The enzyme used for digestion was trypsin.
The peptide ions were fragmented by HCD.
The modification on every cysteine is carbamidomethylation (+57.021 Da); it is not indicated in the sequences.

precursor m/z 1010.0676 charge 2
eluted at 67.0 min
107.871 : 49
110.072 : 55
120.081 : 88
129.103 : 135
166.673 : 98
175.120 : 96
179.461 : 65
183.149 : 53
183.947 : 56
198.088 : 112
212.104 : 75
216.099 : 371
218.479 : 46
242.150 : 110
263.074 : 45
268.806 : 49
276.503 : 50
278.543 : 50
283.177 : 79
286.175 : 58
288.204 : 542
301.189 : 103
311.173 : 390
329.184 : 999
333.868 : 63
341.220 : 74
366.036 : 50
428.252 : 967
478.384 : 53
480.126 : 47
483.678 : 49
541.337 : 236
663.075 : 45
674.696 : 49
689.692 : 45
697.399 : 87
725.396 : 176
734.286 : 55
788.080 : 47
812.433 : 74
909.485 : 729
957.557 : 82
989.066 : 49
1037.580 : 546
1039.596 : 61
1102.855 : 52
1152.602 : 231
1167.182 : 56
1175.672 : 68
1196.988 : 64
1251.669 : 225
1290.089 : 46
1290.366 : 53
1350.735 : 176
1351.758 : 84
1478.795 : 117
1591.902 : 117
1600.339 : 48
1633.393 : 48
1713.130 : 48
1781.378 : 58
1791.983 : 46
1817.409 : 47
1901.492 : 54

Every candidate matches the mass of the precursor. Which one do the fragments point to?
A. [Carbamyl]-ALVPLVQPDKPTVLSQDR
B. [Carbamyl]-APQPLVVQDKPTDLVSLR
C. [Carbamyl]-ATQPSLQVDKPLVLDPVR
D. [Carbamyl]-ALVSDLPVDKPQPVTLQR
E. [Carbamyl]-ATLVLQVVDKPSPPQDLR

Final answer: E, [Carbamyl]-ATLVLQVVDKPSPPQDLR.

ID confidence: 99%
Fragment assignments: 329.184 = b3, 428.252 = b4, 909.485 = y8, 1037.580 = y9, 288.204 = y2, 311.173 = b3-H2O, 216.099 = b2, 541.337 = b5, 1152.602 = y10, 1251.669 = y11, 725.396 = y6, 1350.735 = y12, 1591.902 = y14, 1478.795 = y13, 198.088 = b2-H2O, 242.150 = LQ internal, 301.189 = a3, 175.120 = y1, 812.433 = y7, 341.220 = VLQ internal